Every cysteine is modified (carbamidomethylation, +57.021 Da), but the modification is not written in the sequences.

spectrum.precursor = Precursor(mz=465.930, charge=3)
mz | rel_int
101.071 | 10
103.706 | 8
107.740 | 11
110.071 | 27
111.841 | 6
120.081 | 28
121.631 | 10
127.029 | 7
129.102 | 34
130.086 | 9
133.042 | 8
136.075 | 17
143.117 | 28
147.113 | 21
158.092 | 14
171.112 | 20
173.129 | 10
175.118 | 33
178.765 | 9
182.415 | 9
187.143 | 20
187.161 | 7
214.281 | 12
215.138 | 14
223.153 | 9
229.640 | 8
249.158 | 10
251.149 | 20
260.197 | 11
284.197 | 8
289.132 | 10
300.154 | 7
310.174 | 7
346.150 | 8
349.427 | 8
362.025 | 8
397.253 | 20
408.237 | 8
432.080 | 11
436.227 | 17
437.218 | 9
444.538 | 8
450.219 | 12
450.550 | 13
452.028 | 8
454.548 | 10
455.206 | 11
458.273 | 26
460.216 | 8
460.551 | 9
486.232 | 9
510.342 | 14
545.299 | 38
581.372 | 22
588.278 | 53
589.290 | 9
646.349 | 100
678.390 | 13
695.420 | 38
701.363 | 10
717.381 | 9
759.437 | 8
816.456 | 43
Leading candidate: CKELGINALHIK
Reliability: 0.99
Formula: C61H106N18O17S | Calculated monoisotopic mass: 1394.7704 Da | Intensity explained: 31% | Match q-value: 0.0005 | Taxon: Aspergillus brasiliensis | Residues whose order the peaks leave open: C1-K2, E3-G5
Fragment matches: 147.113 [y_1] | 260.197 [y_2] | 397.253 [y_3] | 510.342 [y_4] | 581.372 [y_5] | 695.420 [y_6] | 289.132 [b_2] | 588.278 [b_5] | 701.363 [b_6] | 129.102 [y_1-H2O] | 130.086 [y_1-NH3] | 678.390 [y_6-NH3] | 133.042 [a_1] | 284.197 [LGI internal] | 300.154 [ELG internal] | 436.227 [NALH internal] | 110.071 [Imm-H]

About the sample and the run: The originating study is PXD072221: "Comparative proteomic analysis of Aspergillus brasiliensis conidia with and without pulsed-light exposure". The sample analysed here came from Aspergillus brasiliensis CBS 101740. Experimental condition: strain: CBS 101740; material: conidia; treatment: pulsed light; dose: 1.24 J/cm2. Proteins were cut into peptides with trypsin. Instrument | Q Exactive HF.